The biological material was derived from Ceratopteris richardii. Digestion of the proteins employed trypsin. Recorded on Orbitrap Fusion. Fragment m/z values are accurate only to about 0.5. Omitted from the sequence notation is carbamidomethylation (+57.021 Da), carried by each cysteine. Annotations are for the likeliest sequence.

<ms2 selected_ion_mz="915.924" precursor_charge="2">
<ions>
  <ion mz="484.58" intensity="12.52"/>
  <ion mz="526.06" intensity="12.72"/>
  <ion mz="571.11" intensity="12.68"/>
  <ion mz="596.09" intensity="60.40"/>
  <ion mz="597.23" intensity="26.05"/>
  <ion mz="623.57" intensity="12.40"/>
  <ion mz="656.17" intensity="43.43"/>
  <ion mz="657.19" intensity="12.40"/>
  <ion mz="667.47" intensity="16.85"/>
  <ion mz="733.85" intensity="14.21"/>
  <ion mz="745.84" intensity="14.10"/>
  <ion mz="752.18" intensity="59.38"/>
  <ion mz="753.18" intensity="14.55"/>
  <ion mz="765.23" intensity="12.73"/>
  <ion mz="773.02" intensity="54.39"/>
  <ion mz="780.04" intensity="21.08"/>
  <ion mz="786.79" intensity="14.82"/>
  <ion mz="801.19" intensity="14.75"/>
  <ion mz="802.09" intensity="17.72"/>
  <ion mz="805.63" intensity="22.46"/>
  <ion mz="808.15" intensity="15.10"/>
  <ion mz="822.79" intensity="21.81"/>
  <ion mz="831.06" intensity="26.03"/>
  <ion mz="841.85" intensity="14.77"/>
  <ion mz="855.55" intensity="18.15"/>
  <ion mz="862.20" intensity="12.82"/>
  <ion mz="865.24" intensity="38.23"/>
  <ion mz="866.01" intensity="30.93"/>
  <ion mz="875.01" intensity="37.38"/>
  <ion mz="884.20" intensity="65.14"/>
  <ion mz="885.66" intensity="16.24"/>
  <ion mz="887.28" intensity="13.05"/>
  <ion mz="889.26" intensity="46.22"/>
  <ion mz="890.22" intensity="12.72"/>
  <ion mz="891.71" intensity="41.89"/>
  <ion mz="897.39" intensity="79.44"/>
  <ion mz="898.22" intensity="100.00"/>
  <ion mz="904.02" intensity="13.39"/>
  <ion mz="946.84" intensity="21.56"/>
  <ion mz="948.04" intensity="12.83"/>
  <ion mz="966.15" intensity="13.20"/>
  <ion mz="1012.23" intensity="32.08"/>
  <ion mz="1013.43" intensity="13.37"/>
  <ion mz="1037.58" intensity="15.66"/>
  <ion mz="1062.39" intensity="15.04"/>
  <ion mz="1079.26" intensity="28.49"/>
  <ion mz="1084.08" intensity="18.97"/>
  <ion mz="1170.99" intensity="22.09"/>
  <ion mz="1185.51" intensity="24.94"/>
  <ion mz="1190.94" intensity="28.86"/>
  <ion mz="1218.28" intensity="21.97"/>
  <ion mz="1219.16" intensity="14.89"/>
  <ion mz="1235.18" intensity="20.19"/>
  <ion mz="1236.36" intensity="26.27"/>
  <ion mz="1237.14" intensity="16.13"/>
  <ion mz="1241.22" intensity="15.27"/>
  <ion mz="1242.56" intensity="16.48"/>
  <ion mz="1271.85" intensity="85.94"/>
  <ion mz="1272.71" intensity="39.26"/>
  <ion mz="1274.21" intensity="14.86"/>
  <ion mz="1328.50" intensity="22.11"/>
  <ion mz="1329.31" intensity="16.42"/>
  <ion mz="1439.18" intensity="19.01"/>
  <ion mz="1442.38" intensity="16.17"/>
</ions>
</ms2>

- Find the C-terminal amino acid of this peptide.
  Lysine (K).

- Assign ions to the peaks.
  y6 = 596.09, y8 = 752.18, y9 = 865.24, y10 = 1012.23, y14 = 1328.50, y15 = 1442.38, y16(2+) = 765.23, b10 = 966.15, b11 = 1079.26, b9-18 = 801.19, b9-17 = 802.09, b11-17 = 1062.39, y6 13C = 597.23, y8 13C = 753.18, y10 13C = 1013.43, y14 13C = 1329.31

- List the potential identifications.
  1) AVMSNSGTAM[Oxidation]LGVGM[Oxidation]STGK (very strong, 99%)

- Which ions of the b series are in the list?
  b10 and b11.

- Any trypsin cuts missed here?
  Zero missed sites.

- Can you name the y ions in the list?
  y6, y8, y9, y10, y14, y15 and y16.